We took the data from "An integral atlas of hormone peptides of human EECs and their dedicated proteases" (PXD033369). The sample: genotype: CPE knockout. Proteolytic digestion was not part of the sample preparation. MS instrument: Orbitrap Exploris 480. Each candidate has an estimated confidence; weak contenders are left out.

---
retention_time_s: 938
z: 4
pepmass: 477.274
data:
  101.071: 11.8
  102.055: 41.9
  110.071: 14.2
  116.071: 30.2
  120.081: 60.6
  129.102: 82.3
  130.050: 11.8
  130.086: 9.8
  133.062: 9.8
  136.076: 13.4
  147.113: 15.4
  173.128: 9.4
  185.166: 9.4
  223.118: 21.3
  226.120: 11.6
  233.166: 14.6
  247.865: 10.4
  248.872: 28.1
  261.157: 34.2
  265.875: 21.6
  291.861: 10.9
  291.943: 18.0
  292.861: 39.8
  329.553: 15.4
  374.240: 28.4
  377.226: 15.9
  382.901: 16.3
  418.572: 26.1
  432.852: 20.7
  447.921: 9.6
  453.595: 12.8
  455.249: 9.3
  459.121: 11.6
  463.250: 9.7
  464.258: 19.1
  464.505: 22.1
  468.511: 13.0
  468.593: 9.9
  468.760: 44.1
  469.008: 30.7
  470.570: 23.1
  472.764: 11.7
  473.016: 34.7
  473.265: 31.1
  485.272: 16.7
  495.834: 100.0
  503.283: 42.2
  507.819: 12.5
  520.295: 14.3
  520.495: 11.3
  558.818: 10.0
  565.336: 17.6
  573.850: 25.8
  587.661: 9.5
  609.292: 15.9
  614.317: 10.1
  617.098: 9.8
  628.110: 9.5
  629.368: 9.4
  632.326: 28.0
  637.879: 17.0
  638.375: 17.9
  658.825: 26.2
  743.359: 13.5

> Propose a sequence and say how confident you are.
KKIKEKYIDQEELNK
ID confidence: near certain

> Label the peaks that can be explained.
129.102  b2(2+)
503.283  y4
102.055  immonium E
473.016  p-17(4+)
261.157  y2
473.265  p-17(4+) M+1
374.240  y3
632.326  y5
573.850  b9(2+)
638.375  b10(2+) M+1
565.336  b9-17(2+)
637.879  b10(2+)
485.272  y4-18
382.901  b9(3+)
147.113  y1
743.359  y6-17
136.076  immonium Y
507.819  b8-17(2+)
101.071  immonium Q
614.317  y5-18
130.086  y1-17
629.368  b10-17(2+)

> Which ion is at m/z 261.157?
The ion y2 accounts for m/z 261.157: the last 2 residues (NK), charge 1+.

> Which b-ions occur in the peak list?
b2, b9 and b10.

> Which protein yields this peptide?
Heat shock protein HSP 90-alpha (HSP90AA1, P07900), residues 278 to 292 (other genes whose proteins hold it: 2).

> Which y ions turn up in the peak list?
y1, y2, y3, y4 and y5.